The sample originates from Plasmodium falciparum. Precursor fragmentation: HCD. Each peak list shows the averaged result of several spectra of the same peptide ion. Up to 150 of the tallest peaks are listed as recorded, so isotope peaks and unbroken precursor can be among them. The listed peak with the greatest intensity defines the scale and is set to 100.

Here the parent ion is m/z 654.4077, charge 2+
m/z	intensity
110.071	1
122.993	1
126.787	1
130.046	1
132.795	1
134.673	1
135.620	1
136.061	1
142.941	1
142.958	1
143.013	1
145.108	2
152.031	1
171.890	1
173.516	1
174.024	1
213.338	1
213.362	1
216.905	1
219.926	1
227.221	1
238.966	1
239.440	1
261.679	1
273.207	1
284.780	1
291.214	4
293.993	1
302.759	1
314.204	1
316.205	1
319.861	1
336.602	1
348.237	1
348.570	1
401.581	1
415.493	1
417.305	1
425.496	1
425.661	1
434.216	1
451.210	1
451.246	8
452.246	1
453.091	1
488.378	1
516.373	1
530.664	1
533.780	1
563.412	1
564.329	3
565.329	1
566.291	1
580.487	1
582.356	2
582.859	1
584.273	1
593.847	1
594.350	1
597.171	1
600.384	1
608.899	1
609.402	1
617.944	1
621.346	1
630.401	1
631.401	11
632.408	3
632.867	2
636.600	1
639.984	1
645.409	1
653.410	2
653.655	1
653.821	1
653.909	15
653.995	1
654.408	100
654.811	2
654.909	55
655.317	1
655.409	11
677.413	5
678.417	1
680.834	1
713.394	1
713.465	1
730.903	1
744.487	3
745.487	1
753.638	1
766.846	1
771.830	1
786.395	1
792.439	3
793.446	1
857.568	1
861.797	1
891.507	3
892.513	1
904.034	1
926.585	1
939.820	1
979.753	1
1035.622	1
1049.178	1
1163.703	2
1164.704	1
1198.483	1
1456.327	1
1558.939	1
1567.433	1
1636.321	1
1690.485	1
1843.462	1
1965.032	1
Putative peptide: (+144.10)-K(+144.10)VDIIC(+57.02)K(+144.10) (high, 99%)
PTMs: an iTRAQ 4-plex tag on the N-terminus, an iTRAQ 4-plex tag on K1, carbamidomethylation on C6 and an iTRAQ 4-plex tag on K7
Elemental formula: C50[13C]9H106N13[15N]3O14S
Calculated mass: 1306.8008 Da
Cleavages seen: 6 of 6
Residues whose order the peaks leave open: none
Peak annotations: 145.108 tag ion, 273.207 y1-H2O, 291.214 y1, 417.305 b1, 434.216 y2-NH3, 451.246 y2, 452.246 y2 isotope, 488.378 a2, 516.373 b2, 564.329 y3, 565.329 y3 isotope, 631.401 b3, 632.408 b3 isotope, 654.408 precursor 2+, 654.909 precursor 2+ isotope, 655.409 precursor 2+ 2nd isotope, 677.413 y4, 678.417 y4 isotope, 744.487 b4, 745.487 b4 isotope, 792.439 y5, 793.446 y5 isotope, 857.568 b5, 891.507 y6, 892.513 y6 isotope